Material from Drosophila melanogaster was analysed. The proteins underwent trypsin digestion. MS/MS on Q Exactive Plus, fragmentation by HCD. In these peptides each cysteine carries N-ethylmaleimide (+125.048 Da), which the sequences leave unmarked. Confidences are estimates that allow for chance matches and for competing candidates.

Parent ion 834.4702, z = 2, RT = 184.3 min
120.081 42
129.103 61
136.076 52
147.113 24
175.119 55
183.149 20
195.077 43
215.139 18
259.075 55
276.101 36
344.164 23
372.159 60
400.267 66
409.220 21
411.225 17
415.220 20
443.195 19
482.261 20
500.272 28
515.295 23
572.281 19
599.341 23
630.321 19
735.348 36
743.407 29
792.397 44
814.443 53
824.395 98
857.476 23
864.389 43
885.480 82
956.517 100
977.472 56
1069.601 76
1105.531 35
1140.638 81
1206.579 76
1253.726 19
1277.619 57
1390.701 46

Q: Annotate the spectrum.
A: 175.12 is y(1), 400.27 is y(3), 515.30 is y(4), 630.32 is y(5), 743.41 is y(6), 814.44 is y(7), 885.48 is y(8), 956.52 is y(9), 1069.60 is y(10), 1140.64 is y(11), 1253.73 is y(12), 415.22 is b(4), 599.34 is b(6)

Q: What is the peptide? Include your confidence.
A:
1. VDVTLALAAALDDPKR 0.99

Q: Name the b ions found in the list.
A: b4 and b6.